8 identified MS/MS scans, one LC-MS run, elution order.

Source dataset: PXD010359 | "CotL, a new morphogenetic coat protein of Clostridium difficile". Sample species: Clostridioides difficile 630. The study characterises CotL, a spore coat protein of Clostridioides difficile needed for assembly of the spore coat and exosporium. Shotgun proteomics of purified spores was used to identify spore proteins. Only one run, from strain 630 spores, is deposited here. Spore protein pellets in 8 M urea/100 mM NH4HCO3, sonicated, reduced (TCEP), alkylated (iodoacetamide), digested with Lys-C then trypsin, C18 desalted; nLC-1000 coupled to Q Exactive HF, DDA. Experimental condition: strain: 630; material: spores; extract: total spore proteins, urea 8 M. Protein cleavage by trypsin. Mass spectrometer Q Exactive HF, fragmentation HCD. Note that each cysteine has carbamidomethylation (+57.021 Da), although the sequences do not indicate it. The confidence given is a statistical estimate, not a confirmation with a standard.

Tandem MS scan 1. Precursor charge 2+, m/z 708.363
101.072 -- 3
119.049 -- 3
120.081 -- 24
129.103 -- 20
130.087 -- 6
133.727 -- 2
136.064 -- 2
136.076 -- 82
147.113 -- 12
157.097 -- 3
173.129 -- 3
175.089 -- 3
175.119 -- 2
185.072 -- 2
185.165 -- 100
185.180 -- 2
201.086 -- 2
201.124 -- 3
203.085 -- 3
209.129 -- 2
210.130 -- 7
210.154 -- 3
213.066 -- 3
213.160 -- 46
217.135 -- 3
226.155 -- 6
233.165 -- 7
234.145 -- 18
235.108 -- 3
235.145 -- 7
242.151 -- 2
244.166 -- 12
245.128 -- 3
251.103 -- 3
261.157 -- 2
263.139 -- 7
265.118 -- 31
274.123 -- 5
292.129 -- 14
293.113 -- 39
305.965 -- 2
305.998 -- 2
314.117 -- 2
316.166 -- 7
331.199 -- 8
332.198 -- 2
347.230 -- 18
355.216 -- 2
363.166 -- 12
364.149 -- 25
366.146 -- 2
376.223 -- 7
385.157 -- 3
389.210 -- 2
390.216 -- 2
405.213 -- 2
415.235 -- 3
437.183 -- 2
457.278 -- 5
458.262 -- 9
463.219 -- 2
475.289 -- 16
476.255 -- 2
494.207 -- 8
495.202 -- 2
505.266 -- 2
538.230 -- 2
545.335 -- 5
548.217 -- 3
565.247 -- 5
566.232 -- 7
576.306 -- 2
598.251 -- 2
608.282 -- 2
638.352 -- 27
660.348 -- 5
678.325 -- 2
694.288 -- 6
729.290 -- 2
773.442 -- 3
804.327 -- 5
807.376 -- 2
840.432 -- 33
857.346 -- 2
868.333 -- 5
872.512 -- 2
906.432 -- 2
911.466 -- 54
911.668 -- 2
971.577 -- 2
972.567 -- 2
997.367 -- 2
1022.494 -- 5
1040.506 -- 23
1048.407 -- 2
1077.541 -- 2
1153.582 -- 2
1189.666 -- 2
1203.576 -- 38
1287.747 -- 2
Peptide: LVYEAMAYQISK, 0.99
Bonds covered: 9 of 11; Protein: Probable butyrate kinase (buk, Q18CK3); Organism: Clostridioides difficile; Precursor neutral mass: 1414.711 Da; Order not fixed by the main ion series: L1-V2, M6-A7
Peak assignments:
185.165  a(2)
136.076  Imm-Y
911.466  y(8)
213.160  b(2)
293.113  internal-YE
1203.576  y(10)
840.432  y(7)
265.118  internal-YE-CO
638.352  y(5)
364.149  internal-YEA
1040.506  y(9)
129.103  y(1)-H2O
234.145  y(2)
347.230  y(3)
475.289  y(4)
292.129  internal-YQ
147.113  y(1)
363.166  internal-AYQ
458.262  y(4)-NH3
494.207  internal-MAYQ
235.145  internal-VY-CO
263.139  internal-VY
376.223  b(3)
130.087  y(1)-NH3
457.278  y(4)-H2O
274.123  internal-AMA
1022.494  y(9)-H2O
173.129  internal-IS-CO
235.108  internal-AY
101.072  Imm-Q
175.089  internal-AM-CO
203.085  internal-AM
201.124  internal-IS
366.146  internal-MAY
405.213  internal-YQI
437.183  internal-AMAY
242.151  internal-QI
505.266  b(4)
576.306  b(5)
201.086  internal-EA
463.219  internal-VYEA

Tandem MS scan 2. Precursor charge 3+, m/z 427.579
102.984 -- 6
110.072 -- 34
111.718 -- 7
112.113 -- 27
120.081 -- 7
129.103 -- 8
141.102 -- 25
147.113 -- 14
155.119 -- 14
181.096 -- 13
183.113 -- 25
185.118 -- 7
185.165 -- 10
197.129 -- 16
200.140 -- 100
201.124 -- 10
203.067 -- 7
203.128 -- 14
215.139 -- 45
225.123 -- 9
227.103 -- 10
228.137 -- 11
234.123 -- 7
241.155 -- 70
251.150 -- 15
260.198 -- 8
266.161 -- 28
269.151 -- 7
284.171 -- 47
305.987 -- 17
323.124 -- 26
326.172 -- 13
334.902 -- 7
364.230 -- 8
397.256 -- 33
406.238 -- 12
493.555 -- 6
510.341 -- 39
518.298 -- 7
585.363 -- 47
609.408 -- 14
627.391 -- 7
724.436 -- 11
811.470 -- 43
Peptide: NIELSDVILHK, 0.99
Bonds covered: 8 of 10; Protein: Phage protein (CD630_09760, Q183Y1); Organism: Clostridioides difficile; Precursor neutral mass: 1279.715 Da; Order not fixed by the main ion series: N1-I2, E3-L4
Peak assignments:
200.140  a(2)
284.171  y(2)
811.470  y(7)
510.341  y(4)
110.072  Imm-H
397.256  y(3)
266.161  y(2)-H2O
183.113  internal-LS-H2O
251.150  internal-LH
147.113  y(1)
609.408  y(5)
406.238  y(7)++
724.436  y(6)
228.137  b(2)
201.124  internal-LS
129.103  y(1)-H2O
518.298  y(9)-H2O++
203.067  internal-SD

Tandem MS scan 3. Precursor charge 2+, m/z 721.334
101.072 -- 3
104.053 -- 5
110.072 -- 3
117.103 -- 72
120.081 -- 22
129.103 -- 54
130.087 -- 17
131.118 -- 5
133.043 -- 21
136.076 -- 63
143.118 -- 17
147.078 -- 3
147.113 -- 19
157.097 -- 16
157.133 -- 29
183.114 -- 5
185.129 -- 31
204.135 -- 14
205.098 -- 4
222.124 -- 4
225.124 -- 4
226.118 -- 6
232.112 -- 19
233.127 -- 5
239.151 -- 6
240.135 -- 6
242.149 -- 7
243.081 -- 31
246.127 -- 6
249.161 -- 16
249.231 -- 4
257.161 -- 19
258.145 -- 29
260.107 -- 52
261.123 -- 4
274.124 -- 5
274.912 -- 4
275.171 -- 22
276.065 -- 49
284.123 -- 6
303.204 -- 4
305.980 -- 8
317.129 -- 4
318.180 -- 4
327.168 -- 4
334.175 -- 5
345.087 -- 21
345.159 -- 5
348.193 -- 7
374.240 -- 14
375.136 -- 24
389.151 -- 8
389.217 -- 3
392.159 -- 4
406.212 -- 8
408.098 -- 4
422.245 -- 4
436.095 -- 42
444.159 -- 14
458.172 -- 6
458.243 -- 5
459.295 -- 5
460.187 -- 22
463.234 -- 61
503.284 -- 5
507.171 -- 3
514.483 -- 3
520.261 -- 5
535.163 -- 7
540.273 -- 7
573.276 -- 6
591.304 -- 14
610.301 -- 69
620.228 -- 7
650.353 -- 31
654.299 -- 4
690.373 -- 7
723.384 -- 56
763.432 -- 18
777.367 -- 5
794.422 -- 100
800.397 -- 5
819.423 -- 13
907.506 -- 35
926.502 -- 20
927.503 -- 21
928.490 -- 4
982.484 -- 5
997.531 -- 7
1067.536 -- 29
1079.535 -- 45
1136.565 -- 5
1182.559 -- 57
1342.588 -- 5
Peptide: VCDCIALFGMQK, 0.99
Bonds covered: 11 of 11; Protein: DNA-(apurinic or apyrimidinic site) lyase (CD630_01910, Q18CT2); Organism: Clostridioides difficile; Precursor neutral mass: 1440.653 Da; Order not fixed by the main ion series: none
Peak assignments:
794.422  y(7)
610.301  y(5)
463.234  y(4)
1182.559  y(10)
723.384  y(6)
129.103  y(1)-H2O
260.107  b(2)
436.095  internal-CDC
907.506  y(8)
1067.536  y(9)
258.145  y(2)-NH3
375.136  b(3)
460.187  internal-DCIA
120.081  Imm-F
275.171  y(2)
133.043  Imm-C(cam)
147.113  y(1)
257.161  y(2)-H2O
232.112  a(2)
130.087  y(1)-NH3
406.212  y(3)
389.151  internal-DCI
535.163  b(4)
1342.588  y(11)
345.159  internal-CIA
104.053  Imm-M
458.243  internal-CIAL
318.180  internal-LFG
317.129  internal-GMQ
389.217  internal-ALFG
101.072  Imm-Q
507.171  a(4)

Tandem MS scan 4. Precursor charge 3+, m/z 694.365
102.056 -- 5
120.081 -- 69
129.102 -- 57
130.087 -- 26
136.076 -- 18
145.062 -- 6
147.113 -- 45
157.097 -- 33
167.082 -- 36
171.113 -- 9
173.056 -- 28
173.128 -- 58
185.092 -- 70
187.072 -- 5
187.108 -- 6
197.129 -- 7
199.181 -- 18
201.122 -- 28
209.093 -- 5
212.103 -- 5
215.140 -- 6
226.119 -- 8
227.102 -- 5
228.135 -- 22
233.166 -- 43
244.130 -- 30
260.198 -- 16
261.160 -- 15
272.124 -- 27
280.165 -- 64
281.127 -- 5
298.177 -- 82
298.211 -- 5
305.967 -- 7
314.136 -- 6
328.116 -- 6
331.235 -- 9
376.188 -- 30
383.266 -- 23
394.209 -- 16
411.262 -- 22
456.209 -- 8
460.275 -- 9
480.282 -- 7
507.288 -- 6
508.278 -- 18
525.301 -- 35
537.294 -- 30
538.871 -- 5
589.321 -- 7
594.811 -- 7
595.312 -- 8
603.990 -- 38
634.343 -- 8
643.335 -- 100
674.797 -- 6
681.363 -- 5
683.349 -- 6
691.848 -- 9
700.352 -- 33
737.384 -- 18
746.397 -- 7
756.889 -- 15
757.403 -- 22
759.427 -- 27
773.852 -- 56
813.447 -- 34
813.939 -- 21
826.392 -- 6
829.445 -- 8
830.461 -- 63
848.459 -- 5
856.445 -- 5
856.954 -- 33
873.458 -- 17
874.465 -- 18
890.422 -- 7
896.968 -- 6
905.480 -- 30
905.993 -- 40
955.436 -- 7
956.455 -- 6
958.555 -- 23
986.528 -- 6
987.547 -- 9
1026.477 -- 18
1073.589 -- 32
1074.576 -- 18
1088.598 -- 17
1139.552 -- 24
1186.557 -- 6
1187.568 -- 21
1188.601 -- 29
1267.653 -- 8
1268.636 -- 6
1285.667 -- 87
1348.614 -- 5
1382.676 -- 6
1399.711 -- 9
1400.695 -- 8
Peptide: DGVPSIINPDDKAGLEEAIK, 0.99
Bonds covered: 17 of 19; Protein: Electron transfer flavoprotein small subunit (etfB3, Q18AQ6); Organism: Clostridioides difficile; Precursor neutral mass: 2080.073 Da; Order not fixed by the main ion series: D1-G2, G14-L15
Peak assignments:
643.335  y(12)++
1285.667  y(12)
298.177  internal-PSI
280.165  internal-PSI-H2O
830.461  y(8)
129.102  y(1)-H2O
147.113  y(1)
603.990  y(17)+++
525.301  internal-PSIIN
813.447  y(15)++
856.954  y(16)++
700.352  y(13)++
1073.589  y(10)
537.294  y(10)++
905.480  y(17)++
244.130  a(3)
1188.601  y(11)
173.056  b(2)
272.124  b(3)
759.427  y(7)
130.087  y(1)-NH3
958.555  y(9)
411.262  internal-PSII
260.198  y(2)
756.889  y(14)++
460.275  y(4)
1399.711  y(13)
691.848  y(13)-NH3++
331.235  y(3)
456.209  b(5)
1267.653  y(12)-H2O
595.312  y(11)++ iso1
594.811  y(11)++
589.321  y(5)
896.968  y(17)-NH3++
145.062  a(2)
1268.636  y(12)-NH3
328.116  internal-PDD
1382.676  y(13)-NH3
848.459  y(16)-NH3++
102.056  Imm-E

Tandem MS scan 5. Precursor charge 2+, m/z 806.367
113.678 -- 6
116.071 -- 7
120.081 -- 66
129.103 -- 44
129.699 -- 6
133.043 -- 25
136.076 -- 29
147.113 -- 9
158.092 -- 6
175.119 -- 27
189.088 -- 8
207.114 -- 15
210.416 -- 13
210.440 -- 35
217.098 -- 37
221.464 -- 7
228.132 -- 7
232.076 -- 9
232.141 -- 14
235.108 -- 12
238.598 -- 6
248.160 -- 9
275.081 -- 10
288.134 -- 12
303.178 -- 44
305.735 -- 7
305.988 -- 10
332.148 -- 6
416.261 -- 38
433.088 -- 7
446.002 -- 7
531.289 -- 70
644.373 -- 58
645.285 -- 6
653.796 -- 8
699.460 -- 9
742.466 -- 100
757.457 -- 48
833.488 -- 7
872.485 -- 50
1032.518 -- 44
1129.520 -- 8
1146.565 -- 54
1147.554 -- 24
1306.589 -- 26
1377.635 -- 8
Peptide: FSACNCDLIDIAGR, 0.99
Bonds covered: 12 of 13; Protein: Spore coat protein CotA (cotA, Q186G8); Organism: Clostridioides difficile; Precursor neutral mass: 1610.719 Da; Order not fixed by the main ion series: F1-S2
Peak assignments:
531.289  y(5)
120.081  Imm-F
644.373  y(6)
1146.565  y(10)
872.485  y(8)
757.457  y(7)
1032.518  y(9)
303.178  y(3)
416.261  y(4)
217.098  b(2)-H2O
175.119  y(1)
1306.589  y(11)
133.043  Imm-C(cam)
207.114  a(2)
232.141  y(2)
235.108  b(2)
288.134  b(3)-H2O
275.081  internal-CN
232.076  internal-AC
1377.635  y(12)
653.796  y(11)++
645.285  y(11)-NH3++
158.092  y(1)-NH3

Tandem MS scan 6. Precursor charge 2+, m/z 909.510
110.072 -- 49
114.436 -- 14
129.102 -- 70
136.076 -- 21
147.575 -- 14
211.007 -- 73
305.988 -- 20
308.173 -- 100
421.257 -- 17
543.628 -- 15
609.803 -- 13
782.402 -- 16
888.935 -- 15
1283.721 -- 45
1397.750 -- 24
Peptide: AVHINPTEENLLNILK, 0.90
Bonds covered: 4 of 15; Protein: NAD(P)-binding oxidoreductase,GFO/IDH/MOCA family (CD630_13940, Q18BR4); Organism: Clostridioides difficile; Precursor neutral mass: 1817.005 Da; Order not fixed by the main ion series: A1-H3, P6-L11, L12-K16
Peak assignments:
308.173  b(3)
129.102  y(1)-H2O
110.072  Imm-H
1283.721  y(11)
1397.750  y(12)
421.257  b(4)
609.803  b(11)++

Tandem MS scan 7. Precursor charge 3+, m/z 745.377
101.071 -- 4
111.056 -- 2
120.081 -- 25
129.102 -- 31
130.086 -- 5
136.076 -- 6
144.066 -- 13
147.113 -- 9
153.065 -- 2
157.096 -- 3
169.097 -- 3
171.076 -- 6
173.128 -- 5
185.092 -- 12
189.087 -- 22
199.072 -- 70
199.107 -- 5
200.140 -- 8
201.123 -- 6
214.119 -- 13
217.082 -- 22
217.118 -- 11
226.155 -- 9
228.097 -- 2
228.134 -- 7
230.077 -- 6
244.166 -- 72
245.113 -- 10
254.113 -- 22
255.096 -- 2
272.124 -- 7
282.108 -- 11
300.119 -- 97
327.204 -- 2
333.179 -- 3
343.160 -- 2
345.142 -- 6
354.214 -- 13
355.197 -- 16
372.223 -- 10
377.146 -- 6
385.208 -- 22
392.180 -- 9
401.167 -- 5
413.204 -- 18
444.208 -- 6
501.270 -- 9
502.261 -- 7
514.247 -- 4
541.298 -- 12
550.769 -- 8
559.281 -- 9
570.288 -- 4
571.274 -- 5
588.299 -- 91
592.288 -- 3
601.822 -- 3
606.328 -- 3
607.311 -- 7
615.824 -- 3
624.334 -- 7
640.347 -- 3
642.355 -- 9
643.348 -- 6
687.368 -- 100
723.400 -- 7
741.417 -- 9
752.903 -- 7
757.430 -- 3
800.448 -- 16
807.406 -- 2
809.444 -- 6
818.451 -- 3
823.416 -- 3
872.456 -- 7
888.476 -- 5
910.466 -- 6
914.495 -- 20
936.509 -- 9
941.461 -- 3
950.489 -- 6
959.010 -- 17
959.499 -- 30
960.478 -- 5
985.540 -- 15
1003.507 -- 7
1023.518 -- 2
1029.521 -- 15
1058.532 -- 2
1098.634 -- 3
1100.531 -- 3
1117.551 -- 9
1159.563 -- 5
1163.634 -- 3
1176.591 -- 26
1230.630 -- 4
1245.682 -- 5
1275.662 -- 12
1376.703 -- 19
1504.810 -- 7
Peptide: DTTPSDIKTVFDNLVSEQPK, 0.99
Bonds covered: 17 of 19; Protein: Pyruvate:ferredoxin oxidoreductase (pfo, Q183B6); Organism: Clostridioides difficile; Precursor neutral mass: 2233.109 Da; Order not fixed by the main ion series: D1-T2, S5-D6
Peak assignments:
687.368  y(6)
300.119  b(3)-H2O
588.299  y(5)
244.166  y(2)
199.072  b(2)-H2O
129.102  y(1)-H2O
1176.591  y(10)
120.081  Imm-F
189.087  a(2)
217.082  b(2)
914.495  y(8)
1376.703  y(12)
413.204  internal-PSDI
959.010  y(17)++
800.448  y(7)
355.197  y(3)-NH3
1029.521  y(9)
354.214  y(3)-H2O
185.092  internal-PS
1275.662  y(11)
541.298  internal-PSDIK
372.223  y(3)
226.155  y(2)-H2O
501.270  y(4)
147.113  y(1)
200.140  internal-NL-CO
752.903  y(13)++
1504.810  y(13)
228.134  internal-NL
345.142  internal-SEQ
950.489  y(17)-NH3++
444.208  internal-VSEQ
910.466  y(16)++
809.444  y(14)++
230.077  internal-DN
377.146  internal-FDN
201.123  internal-TV
173.128  internal-TV-CO
130.086  y(1)-NH3
1159.563  y(10)-NH3
401.167  internal-TPSD
571.274  y(5)-NH3
199.107  internal-TP
570.288  y(5)-H2O
101.071  Imm-Q
157.096  internal-PS-CO
941.461  b(9)-H2O
1058.532  b(10)
327.204  internal-NLV
343.160  internal-DNL

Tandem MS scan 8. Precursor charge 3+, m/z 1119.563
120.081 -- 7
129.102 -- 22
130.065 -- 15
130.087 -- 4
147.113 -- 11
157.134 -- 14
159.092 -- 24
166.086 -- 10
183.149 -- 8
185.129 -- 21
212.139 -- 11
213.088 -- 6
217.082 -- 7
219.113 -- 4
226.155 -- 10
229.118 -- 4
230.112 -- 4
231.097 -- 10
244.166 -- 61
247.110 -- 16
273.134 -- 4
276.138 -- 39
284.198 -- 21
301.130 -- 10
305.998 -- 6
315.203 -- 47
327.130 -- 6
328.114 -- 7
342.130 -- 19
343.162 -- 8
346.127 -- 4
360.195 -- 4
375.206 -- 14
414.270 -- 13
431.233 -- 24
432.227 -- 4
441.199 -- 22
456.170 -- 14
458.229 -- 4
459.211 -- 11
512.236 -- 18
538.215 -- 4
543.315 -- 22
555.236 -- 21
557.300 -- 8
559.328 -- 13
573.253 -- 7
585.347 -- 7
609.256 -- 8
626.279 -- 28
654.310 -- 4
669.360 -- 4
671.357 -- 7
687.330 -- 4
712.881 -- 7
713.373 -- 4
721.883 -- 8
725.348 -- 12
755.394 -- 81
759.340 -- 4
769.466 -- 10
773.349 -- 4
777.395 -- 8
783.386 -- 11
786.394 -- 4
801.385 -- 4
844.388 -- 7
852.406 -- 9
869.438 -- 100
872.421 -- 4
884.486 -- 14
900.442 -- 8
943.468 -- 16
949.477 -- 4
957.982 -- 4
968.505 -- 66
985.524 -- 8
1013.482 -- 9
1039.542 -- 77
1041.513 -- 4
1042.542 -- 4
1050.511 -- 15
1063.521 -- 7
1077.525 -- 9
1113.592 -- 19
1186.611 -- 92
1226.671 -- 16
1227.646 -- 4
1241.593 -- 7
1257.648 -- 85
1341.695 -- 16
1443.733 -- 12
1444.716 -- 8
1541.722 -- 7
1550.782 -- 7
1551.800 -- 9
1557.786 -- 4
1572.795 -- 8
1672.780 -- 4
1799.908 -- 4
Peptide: ALVM(+15.99)KPIDTQLDTELDNWAFAVNPDEVAPK, 0.99
Bonds covered: 25 of 29; Protein: Pyruvate:ferredoxin oxidoreductase (pfo, Q183B6); Organism: Clostridioides difficile; Precursor neutral mass: 3355.667 Da; Order not fixed by the main ion series: A1-L2, P6-I7, T9-Q10, P24-D25
Peak assignments:
869.438  y(8)
1186.611  y(11)
1257.648  y(12)
755.394  y(7)
1039.542  y(10)
968.505  y(9)
244.166  y(2)
315.203  y(3)
276.138  internal-M(+15.99)K
159.092  Imm-W
431.233  b(4)
543.315  y(5)
129.102  y(1)-H2O
441.199  internal-PDEV
284.198  b(3)
185.129  b(2)
1113.592  b(10)
342.130  internal-PDE
512.236  internal-PDEVA
1341.695  b(12)
247.110  internal-VM(+15.99)
1226.671  b(11)
1050.511  b(18)++
375.206  internal-VM(+15.99)K
456.170  internal-NPDE
157.134  a(2)
884.486  b(8)
559.328  b(5)
414.270  y(4)
1443.733  y(13)
147.113  y(1)
459.211  internal-LDTE
231.097  internal-TE
769.466  b(7)
226.155  y(2)-H2O
301.130  internal-NW
1077.525  b(19)-NH3++
852.406  y(8)-NH3
557.300  b(10)++
721.883  b(13)++
777.395  b(14)-H2O++
343.162  internal-LDN
217.082  internal-DT
120.081  Imm-F
671.357  b(12)++
328.114  internal-DTE-H2O
712.881  b(13)-H2O++
213.088  internal-PD
327.130  internal-NPD
360.195  internal-LVM(+15.99)
786.394  b(14)++
1557.786  y(14)
219.113  internal-AF
713.373  b(13)-NH3++
346.127  internal-DTE
432.227  internal-FAVN
229.118  internal-ID
1672.780  y(15)
1041.513  b(18)-H2O++
130.087  y(1)-NH3
1799.908  b(16)
230.112  internal-TQ
273.134  internal-NW-CO